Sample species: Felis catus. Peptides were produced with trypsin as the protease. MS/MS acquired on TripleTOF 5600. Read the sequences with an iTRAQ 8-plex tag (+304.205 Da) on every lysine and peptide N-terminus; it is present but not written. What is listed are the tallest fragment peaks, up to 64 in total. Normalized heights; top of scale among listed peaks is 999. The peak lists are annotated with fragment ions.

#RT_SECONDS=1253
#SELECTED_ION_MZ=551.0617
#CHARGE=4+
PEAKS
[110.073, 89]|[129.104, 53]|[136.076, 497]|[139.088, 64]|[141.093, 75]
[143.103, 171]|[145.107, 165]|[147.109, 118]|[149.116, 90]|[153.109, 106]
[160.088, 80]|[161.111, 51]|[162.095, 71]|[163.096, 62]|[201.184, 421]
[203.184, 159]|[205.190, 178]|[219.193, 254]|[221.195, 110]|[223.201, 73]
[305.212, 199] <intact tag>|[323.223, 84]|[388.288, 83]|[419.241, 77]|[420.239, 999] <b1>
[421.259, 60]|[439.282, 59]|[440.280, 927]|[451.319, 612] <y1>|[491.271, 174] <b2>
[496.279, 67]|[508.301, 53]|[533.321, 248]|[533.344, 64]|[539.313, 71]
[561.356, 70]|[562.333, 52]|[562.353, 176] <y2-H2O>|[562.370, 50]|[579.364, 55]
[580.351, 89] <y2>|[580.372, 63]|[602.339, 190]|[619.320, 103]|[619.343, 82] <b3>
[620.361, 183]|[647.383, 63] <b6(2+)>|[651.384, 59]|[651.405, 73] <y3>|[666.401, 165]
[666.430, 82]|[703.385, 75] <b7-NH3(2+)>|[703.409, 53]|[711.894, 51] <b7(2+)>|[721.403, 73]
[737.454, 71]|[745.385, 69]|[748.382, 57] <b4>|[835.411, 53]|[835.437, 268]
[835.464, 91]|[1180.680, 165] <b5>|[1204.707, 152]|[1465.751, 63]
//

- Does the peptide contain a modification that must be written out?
  None to report.

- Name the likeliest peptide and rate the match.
  * DAQEKLEQAEK, fairly confident